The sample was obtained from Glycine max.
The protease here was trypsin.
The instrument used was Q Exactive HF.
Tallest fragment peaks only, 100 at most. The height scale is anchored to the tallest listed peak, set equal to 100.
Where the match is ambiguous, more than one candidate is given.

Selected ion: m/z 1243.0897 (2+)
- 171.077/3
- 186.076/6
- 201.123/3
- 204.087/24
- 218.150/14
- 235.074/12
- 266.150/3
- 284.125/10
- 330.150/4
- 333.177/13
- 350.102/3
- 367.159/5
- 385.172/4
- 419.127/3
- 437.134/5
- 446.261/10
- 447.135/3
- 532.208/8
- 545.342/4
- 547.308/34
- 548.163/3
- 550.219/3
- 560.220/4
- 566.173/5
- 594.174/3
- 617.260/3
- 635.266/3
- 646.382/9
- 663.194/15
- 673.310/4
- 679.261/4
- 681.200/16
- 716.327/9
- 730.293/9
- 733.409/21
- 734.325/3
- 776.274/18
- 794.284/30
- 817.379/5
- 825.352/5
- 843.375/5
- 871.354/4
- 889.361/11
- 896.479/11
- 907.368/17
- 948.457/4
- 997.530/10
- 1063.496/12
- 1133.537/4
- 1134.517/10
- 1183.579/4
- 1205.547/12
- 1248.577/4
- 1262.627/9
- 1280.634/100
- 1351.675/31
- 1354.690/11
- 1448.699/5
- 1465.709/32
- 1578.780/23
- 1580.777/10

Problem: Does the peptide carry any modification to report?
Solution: Yes. Modification list: oxidation on M3.

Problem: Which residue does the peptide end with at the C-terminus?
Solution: That is lysine (K).

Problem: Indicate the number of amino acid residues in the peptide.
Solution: 23 amino acid residues.

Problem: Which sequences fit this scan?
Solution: ISM(ox)SDEDLLNAPGETYSVTLDAK (0.99)

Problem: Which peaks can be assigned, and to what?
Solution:
201.123	b2
218.150	y2
235.074	internal-SM(ox)
284.125	internal-PGE
330.150	b3-H2O
333.177	y3
350.102	internal-M(ox)SD
385.172	internal-PGET
437.134	internal-SM(ox)SD
446.261	y4
447.135	internal-SDED
532.208	b5-H2O
547.308	y5
550.219	b5
635.266	internal-PGETYS
646.382	y6
679.261	b6
730.293	b7-CH4SO
733.409	y7
776.274	b7-H2O
794.284	b7
843.375	b8-CH4SO
889.361	b8-H2O
896.479	y8
907.368	b8
997.530	y9
1134.517	b10
1183.579	y11
1205.547	b11
1262.627	y12-H2O
1280.634	y12
1351.675	y13
1448.699	y14-NH3
1465.709	y14
1578.780	y15

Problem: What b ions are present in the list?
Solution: b2, b5, b6, b7, b8, b10 and b11.

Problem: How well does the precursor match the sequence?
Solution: Using the theoretical m/z of 1243.0862, one obtains an error of +2.8 ppm.

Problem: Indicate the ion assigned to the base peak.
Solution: Peak at m/z 1280.634, assigned y12: the last 12 residues (PGETYSVTLDAK), charge 1+.

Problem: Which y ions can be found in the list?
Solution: y2, y3, y4, y5, y6, y7, y8, y9, y11, y12, y13, y14 and y15.